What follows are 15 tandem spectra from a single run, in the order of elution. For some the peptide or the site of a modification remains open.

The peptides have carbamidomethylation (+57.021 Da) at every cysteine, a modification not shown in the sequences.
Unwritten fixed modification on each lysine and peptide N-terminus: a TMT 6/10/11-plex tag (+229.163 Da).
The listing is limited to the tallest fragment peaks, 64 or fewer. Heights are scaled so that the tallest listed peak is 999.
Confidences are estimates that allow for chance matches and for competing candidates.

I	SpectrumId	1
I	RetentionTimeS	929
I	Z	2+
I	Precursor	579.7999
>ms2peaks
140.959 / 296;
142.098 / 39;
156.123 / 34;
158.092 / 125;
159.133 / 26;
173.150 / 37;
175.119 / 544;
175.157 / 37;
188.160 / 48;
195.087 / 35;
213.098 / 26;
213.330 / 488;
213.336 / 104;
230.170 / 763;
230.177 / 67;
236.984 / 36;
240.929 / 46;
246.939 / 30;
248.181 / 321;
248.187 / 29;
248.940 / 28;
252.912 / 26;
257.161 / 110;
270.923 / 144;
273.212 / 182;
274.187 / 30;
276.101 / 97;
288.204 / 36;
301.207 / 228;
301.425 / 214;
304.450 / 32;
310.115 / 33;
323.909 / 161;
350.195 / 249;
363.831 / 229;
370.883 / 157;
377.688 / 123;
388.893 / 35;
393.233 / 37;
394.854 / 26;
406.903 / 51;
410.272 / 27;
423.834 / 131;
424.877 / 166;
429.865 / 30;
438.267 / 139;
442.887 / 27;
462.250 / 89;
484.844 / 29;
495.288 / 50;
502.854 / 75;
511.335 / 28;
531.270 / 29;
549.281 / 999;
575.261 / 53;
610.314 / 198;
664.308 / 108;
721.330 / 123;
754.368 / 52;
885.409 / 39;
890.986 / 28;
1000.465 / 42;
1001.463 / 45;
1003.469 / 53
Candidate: AHGN(deam)SGMVR
How sure: confident, 99%
Modified residues: deamidation on N4
Cleavages seen: 8 of 8
Taxon: Mus musculus
Interpreted peaks:
549.281	y5
230.170	intact tag
175.119	y1
301.207	b1
610.314	b4
273.212	a1
438.267	b2
158.092	y1-NH3
721.330	y7
377.688	b6++
257.161	y2-NH3
664.308	y6
276.101	int. SGM
462.250	y4
754.368	b6
495.288	b3
885.409	b7
195.087	int. HG
310.115	int. HGN(deam)
274.187	y2
531.270	y5-H2O
410.272	a2

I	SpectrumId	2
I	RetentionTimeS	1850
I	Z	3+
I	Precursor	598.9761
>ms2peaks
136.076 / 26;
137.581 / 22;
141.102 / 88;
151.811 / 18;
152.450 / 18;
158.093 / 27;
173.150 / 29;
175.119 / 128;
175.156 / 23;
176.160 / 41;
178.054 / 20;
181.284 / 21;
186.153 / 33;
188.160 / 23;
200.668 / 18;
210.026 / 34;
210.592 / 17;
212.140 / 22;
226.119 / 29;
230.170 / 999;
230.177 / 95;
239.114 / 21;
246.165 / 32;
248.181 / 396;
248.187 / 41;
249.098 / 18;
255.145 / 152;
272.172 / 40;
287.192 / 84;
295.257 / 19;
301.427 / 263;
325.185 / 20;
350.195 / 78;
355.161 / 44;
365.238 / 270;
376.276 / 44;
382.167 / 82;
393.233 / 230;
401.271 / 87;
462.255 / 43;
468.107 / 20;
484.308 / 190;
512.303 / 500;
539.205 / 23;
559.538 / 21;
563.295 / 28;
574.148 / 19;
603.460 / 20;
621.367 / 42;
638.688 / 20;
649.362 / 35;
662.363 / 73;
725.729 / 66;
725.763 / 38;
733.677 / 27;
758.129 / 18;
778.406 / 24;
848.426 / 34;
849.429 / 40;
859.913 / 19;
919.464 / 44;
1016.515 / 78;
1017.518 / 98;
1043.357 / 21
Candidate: GPQHEPAGEVGSFPR selected as M+1
How sure: confident, 99%
Modified residues: only the fixed ones
Cleavages seen: 10 of 14
Taxon: Mus musculus
Interpreted peaks:
230.170	intact tag
512.303	b3
484.308	a3
255.145	y2-NH3
175.119	y1
1017.518	y10 iso1
287.192	b1
1016.515	y10
662.363	y6
355.161	int. EPAG
919.464	y9
621.367	a4
272.172	y2
849.429	y8 iso1
649.362	b4
848.426	y8
226.119	int. PAG
563.295	y5
158.093	y1-NH3
778.406	b5
325.185	b4++

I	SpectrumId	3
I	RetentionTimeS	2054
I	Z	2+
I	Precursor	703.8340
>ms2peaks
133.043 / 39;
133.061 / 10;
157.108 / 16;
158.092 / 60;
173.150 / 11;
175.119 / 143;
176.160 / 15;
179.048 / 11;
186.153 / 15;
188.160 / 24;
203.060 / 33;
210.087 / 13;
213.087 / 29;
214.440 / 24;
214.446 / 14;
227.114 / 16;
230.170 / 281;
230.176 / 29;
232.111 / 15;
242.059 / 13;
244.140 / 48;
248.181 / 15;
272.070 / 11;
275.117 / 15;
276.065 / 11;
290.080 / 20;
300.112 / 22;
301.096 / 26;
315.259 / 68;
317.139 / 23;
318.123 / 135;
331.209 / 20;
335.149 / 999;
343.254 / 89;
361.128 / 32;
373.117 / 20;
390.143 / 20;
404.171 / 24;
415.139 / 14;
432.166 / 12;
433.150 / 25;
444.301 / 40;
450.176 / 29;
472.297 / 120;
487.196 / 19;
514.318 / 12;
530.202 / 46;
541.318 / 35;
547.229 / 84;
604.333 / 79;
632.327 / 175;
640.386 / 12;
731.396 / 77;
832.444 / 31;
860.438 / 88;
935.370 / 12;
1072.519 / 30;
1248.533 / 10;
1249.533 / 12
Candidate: LECVEPN(deam)CR
How sure: confident, 99%
Modified residues: deamidation on N7
Cleavages seen: 8 of 8
Taxon: Mus musculus
Interpreted peaks:
335.149	y2
230.170	intact tag
632.327	b3
175.119	y1
318.123	y2-NH3
472.297	b2
343.254	b1
860.438	b5
547.229	y4
604.333	a3
731.396	b4
315.259	a1
158.092	y1-NH3
530.202	y4-NH3
444.301	a2
133.043	imm C(cam)
832.444	a5
1072.519	b7
213.087	int. PN(deam)
450.176	y3
433.150	y3-NH3
317.139	y2-H2O
290.080	int. EC
373.117	int. PN(deam)C
157.108	y1-H2O
432.166	y3-H2O
935.370	y7
276.065	int. N(deam)C
272.070	int. EC-H2O

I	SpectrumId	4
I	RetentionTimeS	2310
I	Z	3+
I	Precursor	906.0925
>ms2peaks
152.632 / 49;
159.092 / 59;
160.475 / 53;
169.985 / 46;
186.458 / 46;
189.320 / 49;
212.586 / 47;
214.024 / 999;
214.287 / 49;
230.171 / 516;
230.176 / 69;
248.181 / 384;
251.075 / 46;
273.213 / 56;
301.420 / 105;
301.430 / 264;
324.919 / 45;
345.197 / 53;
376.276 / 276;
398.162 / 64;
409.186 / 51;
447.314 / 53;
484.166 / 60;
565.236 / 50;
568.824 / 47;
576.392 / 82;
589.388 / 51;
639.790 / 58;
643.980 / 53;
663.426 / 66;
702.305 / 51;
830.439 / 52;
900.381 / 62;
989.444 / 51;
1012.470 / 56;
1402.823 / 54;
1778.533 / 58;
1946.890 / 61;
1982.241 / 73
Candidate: DDNGSRDPSSDWEM(ox)SQSSIK selected as M+1
How sure: leaning, 70%
Other possibilities: DDNGSRDP(ox)SSDWEMSQSSIK selected as M+1 - doubtful, 10%; DDNGSRDPSSDW(ox)EMSQSSIK selected as M+1 - doubtful, 10%
The fragments leave the site open.
Taxon: Mus musculus
Interpreted peaks, taking the likeliest candidate:
230.171	intact tag
376.276	y1
576.392	y3
663.426	y4
159.092	imm W
345.197	b1
989.444	b7

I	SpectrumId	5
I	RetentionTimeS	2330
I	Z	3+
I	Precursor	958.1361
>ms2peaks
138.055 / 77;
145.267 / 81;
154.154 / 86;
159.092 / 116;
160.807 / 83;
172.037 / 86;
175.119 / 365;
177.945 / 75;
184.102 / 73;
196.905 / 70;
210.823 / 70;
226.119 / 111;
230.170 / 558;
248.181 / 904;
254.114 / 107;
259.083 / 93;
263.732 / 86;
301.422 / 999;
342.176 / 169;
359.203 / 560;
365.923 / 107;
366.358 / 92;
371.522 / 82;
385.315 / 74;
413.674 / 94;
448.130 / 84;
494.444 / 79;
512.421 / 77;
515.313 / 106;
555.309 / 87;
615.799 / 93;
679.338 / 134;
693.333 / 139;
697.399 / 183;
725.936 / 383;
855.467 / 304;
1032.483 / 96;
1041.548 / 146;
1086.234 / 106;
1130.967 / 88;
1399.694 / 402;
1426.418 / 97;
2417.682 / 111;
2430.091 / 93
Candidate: ERGEGGQGEQQSPSSSWASPQIPSR selected as M+1
How sure: fairly confident, 90%
Modified residues: only the fixed ones
Cleavages seen: 8 of 24
Taxon: Mus musculus
Interpreted peaks:
359.203	y3
230.170	intact tag
1399.694	y13
175.119	y1
855.467	y8
697.399	y6
342.176	y3-NH3
1041.548	y9
693.333	b11++
159.092	imm W
515.313	b2
555.309	b3-NH3

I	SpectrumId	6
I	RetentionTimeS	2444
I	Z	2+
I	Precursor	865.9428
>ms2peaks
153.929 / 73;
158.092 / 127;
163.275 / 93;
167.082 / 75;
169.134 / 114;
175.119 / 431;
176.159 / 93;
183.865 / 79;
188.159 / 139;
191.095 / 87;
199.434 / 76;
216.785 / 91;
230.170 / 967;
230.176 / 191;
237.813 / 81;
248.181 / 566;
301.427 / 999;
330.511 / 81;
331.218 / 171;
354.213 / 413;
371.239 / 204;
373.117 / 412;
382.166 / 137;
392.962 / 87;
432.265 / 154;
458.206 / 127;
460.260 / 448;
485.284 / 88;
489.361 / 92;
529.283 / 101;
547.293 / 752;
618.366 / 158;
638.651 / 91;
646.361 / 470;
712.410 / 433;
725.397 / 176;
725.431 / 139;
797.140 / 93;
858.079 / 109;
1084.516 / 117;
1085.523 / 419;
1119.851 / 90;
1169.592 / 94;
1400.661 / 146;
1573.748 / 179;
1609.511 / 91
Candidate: TESVPCDINNPVR selected as M+1
How sure: confident, 99%
Modified residues: only the fixed ones
Cleavages seen: 8 of 12
Taxon: Mus musculus
Interpreted peaks:
230.170	intact tag
547.293	b3
646.361	b4
460.260	b2
712.410	y6
175.119	y1
1085.523	y9 iso1
354.213	y3-NH3
373.117	int. PCD
371.239	y3
725.397	b5-H2O
331.218	b1
618.366	a4
432.265	a2
158.092	y1-NH3
1084.516	y9
529.283	b3-H2O
485.284	y4

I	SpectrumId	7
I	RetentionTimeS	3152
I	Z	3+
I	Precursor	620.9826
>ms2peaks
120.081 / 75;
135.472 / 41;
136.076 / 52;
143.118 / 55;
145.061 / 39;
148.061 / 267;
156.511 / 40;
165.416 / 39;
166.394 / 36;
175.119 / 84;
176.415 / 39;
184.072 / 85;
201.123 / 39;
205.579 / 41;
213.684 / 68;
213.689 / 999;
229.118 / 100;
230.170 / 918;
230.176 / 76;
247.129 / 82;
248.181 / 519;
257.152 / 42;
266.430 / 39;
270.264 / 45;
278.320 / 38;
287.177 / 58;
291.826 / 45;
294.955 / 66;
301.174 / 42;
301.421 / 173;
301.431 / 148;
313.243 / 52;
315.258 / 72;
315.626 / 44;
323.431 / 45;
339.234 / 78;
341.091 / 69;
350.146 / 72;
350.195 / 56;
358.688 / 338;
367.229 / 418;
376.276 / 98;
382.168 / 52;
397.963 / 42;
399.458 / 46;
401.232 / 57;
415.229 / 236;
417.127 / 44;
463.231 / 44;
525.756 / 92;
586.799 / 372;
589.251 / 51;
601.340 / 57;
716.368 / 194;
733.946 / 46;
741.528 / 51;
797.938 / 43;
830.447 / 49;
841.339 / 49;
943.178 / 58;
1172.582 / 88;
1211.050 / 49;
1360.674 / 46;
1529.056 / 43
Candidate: HPHDIIDDINSGAVE
How sure: confident, 99%
Modified residues: only the fixed ones
Cleavages seen: 7 of 14
Taxon: Mus musculus
Interpreted peaks:
230.170	intact tag
367.229	b1
586.799	b8++
358.688	b4++
148.061	y1
415.229	b5++
716.368	b4
229.118	y2-H2O
1172.582	b8
247.129	y2
339.234	a1
350.146	int. PHD
601.340	b3
463.231	int. PHDI
301.174	b3++

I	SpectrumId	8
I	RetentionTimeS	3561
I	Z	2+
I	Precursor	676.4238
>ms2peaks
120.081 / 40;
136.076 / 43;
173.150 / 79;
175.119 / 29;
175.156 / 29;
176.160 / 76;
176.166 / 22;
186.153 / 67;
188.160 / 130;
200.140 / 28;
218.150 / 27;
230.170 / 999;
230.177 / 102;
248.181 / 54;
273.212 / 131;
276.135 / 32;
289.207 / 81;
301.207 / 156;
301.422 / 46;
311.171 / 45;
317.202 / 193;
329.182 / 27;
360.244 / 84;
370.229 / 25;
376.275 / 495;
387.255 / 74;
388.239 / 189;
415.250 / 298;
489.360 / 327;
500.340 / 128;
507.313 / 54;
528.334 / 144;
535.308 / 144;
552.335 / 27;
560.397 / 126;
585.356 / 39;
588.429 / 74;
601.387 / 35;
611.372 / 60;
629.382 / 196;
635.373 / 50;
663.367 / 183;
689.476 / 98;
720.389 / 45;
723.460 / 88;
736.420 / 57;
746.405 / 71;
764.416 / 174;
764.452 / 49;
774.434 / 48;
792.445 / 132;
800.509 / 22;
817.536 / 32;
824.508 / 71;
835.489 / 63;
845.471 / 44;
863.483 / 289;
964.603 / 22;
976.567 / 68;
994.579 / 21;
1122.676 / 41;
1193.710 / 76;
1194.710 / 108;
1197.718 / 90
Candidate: SAFQTVIK
How sure: confident, 99%
Modified residues: only the fixed ones
Cleavages seen: 7 of 7
Taxon: Mus musculus
Interpreted peaks:
230.170	intact tag
376.275	y1
489.360	y2
863.483	b6
317.202	b1
388.239	b2
663.367	b4
764.416	b5
535.308	b3
689.476	y4
360.244	a2
289.207	a1
588.429	y3
746.405	b5-H2O
976.567	b7
835.489	a6
736.420	a5
507.313	a3
635.373	a4
311.171	int. QTV-H2O
845.471	b6-H2O
120.081	imm F
817.536	y5
329.182	int. QTV
370.229	b2-H2O
800.509	y5-NH3
964.603	y6

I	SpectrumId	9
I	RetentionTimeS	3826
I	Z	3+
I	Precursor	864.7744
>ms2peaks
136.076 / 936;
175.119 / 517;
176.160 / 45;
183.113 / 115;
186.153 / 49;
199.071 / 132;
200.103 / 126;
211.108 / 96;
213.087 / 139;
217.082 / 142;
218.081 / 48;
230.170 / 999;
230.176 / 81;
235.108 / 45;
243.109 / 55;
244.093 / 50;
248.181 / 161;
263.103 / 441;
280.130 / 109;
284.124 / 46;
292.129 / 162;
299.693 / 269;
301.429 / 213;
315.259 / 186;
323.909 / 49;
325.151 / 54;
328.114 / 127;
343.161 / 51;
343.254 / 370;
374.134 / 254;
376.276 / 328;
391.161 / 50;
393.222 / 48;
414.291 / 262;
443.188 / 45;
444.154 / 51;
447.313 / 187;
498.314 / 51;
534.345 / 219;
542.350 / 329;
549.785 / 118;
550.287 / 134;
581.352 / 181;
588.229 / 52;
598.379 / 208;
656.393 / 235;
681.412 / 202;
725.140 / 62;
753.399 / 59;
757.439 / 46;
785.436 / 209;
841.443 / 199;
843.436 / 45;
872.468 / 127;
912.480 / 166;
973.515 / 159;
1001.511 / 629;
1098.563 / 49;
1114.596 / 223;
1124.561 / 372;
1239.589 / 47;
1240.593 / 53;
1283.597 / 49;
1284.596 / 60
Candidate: IAQNESELISDEAQGDM(ox)ALRR selected as M+1
How sure: fairly confident, 90%
Modified residues: oxidation on M17
Cleavages seen: 9 of 20
Taxon: Mus musculus
Interpreted peaks:
230.170	intact tag
1001.511	b7
175.119	y1
343.254	b1
542.350	b3
414.291	b2
656.393	b4
1114.596	b8
785.436	b5
598.379	y5-CH4SO
315.259	a1
973.515	a7
872.468	b6
498.314	y4-NH3
1098.563	y10-CH4SO
757.439	a5
443.188	int. AQNE

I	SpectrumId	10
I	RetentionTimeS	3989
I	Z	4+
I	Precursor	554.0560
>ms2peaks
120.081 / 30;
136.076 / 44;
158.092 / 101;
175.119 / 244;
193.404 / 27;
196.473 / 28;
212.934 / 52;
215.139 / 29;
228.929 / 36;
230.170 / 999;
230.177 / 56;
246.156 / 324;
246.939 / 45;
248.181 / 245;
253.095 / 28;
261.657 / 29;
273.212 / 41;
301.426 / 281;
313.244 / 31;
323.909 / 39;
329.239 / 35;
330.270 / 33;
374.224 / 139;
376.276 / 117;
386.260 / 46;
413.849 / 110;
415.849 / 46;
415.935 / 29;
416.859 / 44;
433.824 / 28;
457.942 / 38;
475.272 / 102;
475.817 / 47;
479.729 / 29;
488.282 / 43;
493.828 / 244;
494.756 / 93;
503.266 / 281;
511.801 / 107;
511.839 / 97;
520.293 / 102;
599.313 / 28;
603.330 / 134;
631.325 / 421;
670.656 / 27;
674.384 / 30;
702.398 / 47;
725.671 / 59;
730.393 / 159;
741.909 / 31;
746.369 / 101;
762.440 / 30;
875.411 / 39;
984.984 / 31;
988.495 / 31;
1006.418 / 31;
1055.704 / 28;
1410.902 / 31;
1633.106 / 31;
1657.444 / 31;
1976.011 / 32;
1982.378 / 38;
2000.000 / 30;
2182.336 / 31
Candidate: GSEQVHKLEEELEAR selected as M+1
How sure: confident, 99%
Modified residues: only the fixed ones
Cleavages seen: 10 of 14
Interpreted peaks:
230.170	intact tag
631.325	b4
246.156	y2
503.266	b3
175.119	y1
730.393	b5
374.224	b2
603.330	a4
475.272	a3
746.369	y6
158.092	y1-NH3
494.756	y8++
702.398	a5
488.282	y4
875.411	y7
741.909	y10++
988.495	y8
599.313	y5-H2O

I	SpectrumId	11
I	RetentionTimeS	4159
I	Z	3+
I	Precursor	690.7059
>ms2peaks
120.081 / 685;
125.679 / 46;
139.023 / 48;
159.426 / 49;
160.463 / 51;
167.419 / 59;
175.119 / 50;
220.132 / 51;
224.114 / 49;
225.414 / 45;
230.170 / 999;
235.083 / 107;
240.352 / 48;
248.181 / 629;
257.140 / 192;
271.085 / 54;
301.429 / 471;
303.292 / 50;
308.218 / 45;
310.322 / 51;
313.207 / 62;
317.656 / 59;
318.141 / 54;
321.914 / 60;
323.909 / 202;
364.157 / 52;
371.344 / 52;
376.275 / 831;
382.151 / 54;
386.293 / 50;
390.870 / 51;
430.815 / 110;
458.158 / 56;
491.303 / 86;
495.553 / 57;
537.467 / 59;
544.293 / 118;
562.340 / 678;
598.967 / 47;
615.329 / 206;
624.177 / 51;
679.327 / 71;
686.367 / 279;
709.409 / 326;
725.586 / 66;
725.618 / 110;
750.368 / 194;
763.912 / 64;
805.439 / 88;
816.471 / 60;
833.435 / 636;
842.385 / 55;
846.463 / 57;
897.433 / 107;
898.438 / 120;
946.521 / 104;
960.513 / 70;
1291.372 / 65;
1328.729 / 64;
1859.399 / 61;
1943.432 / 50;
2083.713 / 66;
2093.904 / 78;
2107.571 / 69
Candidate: M(ox)SNTAFIVNHFADK selected as M+1
How sure: confident, 99%
Modified residues: oxidation on M1
Cleavages seen: 9 of 13
Taxon: Mus musculus
Interpreted peaks:
230.170	intact tag
376.275	y1
120.081	imm F
562.340	y3
833.435	b6-CH4SO
709.409	y4
686.367	b5-CH4SO
615.329	b4-CH4SO
750.368	b5
898.438	b6 iso1
897.433	b6
946.521	b7-CH4SO
491.303	y2
679.327	b4
960.513	y6
846.463	y5

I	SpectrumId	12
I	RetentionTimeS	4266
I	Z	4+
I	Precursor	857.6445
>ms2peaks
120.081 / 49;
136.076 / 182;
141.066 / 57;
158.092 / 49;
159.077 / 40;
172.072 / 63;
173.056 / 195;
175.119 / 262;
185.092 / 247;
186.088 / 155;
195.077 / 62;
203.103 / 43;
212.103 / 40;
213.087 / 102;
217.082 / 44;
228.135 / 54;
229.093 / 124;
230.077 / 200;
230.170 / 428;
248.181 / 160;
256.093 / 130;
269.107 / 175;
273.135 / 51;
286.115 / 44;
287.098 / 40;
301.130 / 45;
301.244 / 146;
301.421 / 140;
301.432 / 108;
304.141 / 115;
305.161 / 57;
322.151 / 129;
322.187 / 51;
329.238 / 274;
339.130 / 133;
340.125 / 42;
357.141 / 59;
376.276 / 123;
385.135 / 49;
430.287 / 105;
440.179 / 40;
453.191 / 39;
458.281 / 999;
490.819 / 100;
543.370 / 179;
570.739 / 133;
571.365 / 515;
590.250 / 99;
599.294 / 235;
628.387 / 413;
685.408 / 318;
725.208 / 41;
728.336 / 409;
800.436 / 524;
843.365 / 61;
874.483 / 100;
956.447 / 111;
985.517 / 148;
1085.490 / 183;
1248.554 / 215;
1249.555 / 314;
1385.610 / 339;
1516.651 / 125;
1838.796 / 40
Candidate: VEIGGDGQTTDGTEPSHMHYELDENYFR selected as M+1
How sure: confident, 99%
Modified residues: only the fixed ones
Cleavages seen: 17 of 27
Taxon: Mus musculus
Interpreted peaks:
458.281	b2
800.436	b6
571.365	b3
230.170	intact tag
628.387	b4
728.336	y5
1385.610	y10
685.408	b5
1249.555	y9 iso1
329.238	b1
175.119	y1
185.092	int. PS
599.294	y4
1248.554	y9
230.077	int. GGD
173.056	int. GD
1085.490	y8
136.076	imm Y
543.370	a3
269.107	int. HM
186.088	int. GQ
985.517	b8
301.244	a1
322.151	int. PSH
1516.651	y11
304.141	int. PSH-H2O
956.447	y7
430.287	a2
590.250	int. PSHMH
843.365	y6
141.066	int. GT-H2O
305.161	y2-NH3
228.135	int. IGG
273.135	int. HY-CO
322.187	y2
120.081	imm F
158.092	y1-NH3
301.130	int. HY
217.082	int. TD
203.103	int. TT
159.077	int. GT
287.098	int. GGDG
453.191	int. PSHM

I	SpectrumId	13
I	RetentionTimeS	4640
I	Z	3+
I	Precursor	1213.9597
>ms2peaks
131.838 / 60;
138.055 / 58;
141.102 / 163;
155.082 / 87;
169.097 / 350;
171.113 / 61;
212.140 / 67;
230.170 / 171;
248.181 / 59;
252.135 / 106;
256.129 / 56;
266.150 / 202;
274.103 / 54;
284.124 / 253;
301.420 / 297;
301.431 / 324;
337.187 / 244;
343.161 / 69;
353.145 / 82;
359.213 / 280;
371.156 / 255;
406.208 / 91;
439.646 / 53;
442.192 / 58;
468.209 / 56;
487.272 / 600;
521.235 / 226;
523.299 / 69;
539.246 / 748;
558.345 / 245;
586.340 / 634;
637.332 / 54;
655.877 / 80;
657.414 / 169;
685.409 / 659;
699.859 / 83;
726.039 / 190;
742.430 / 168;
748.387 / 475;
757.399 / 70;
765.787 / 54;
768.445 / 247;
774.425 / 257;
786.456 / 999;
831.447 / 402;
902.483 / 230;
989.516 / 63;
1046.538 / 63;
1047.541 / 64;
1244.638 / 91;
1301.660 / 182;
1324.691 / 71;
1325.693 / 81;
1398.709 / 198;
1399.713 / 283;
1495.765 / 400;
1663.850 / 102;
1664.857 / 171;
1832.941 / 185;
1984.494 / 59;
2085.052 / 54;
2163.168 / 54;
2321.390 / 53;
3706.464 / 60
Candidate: EQVVTPPAASDIPADSPAPAPPGPTGSAGPPGPPGPR selected as M+1
How sure: fairly confident, 90%
Modified residues: only the fixed ones
Cleavages seen: 17 of 36
Taxon: Mus musculus
Interpreted peaks:
786.456	b5
539.246	int. PPAASD
685.409	b4
586.340	b3
487.272	b2
748.387	y17++
831.447	y9
1495.765	y17
169.097	int. PA
1399.713	y16 iso1
359.213	b1
774.425	y8
371.156	int. PADS
284.124	int. PAD
768.445	b5-H2O
558.345	a3
337.187	int. PPAA
902.483	y10
266.150	int. PPA
1398.709	y16
1301.660	y15
1664.857	y19 iso1
230.170	intact tag
657.414	a4
141.102	int. PA-CO
252.135	int. PPG
1663.850	y19
406.208	int. PGPPG
1244.638	y14
155.082	int. PG
699.859	y16++
1325.693	b11 iso1
1324.691	b11
757.399	y8-NH3
523.299	y5
343.161	int. PTGS
1047.541	y12 iso1
989.516	y11
1046.538	y12
442.192	int. PAASD
468.209	int. PADSP
256.129	int. SPA
274.103	int. ASD

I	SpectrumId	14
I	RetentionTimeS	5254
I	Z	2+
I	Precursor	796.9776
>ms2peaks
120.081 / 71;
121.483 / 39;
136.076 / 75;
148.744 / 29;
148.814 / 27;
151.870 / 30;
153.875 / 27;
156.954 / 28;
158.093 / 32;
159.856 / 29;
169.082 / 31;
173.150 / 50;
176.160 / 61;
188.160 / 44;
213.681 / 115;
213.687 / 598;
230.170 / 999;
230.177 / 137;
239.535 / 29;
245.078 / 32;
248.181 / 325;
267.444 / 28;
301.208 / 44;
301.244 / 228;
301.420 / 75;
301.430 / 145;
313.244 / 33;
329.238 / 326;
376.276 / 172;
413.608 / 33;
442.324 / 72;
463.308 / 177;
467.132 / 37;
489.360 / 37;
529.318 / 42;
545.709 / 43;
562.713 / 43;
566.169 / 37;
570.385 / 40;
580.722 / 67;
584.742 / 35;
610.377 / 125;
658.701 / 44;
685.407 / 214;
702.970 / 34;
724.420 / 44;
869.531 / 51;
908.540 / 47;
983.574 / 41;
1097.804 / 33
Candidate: VIQN(deam)LANFSK
How sure: confident, 98%
Modified residues: deamidation on N4
Cleavages seen: 8 of 9
Taxon: Mus musculus
Interpreted peaks:
230.170	intact tag
329.238	b1
301.244	a1
685.407	b4
463.308	y2
376.276	y1
610.377	y3
442.324	b2
120.081	imm F
869.531	b6
908.540	y6
724.420	y4
983.574	b7
570.385	b3

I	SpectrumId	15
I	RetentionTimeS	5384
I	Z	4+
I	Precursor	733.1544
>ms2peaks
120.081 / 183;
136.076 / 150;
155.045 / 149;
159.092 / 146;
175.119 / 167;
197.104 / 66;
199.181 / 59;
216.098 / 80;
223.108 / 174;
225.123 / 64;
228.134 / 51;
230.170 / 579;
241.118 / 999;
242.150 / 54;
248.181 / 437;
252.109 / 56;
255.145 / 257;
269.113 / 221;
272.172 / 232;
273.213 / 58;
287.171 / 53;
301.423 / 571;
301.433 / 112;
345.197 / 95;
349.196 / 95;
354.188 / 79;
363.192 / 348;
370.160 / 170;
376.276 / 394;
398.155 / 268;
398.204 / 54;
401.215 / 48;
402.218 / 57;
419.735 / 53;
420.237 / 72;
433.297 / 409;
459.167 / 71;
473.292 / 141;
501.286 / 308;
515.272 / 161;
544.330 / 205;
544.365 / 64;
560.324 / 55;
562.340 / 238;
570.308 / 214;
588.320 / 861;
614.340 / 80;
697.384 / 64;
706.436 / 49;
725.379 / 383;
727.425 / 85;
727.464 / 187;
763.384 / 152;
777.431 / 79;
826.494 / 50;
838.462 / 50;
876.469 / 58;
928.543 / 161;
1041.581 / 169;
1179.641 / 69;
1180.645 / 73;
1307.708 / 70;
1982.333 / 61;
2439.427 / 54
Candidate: DGVSHLIQSGGLGGLQHNTVLVGWPR selected as M+3
How sure: confident, 98%
Modified residues: only the fixed ones
Cleavages seen: 14 of 25
Taxon: Mus musculus
Interpreted peaks:
588.320	b4
230.170	intact tag
725.379	b5
363.192	b5++
501.286	b3
255.145	y2-NH3
272.172	y2
570.308	b4-H2O
1041.581	y9
175.119	y1
515.272	y4
159.092	imm W
473.292	a3
345.197	b1
727.425	y6
614.340	y5
354.188	b5-H2O++
420.237	b6++ iso1
697.384	b12++
402.218	b2
560.324	a4
419.735	b6++
228.134	int. GGL
826.494	y7
838.462	b6

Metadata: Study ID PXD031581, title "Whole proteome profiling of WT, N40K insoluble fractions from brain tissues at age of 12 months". Sampled organism(s): Mus musculus. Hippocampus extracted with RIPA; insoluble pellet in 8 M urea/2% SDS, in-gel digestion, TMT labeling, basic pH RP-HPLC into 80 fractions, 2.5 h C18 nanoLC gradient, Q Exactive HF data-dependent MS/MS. Recorded for this sample: run type: fraction series; material: hippocampus; time: 12 months of age; extract: RIPA-insoluble fraction (8 M urea, 2% SDS); tmt mix: wild type and N40K transgenic; fraction: 25. Proteolysis: trypsin. The measurements used Q Exactive HF as the mass spectrometer and HCD for fragmentation.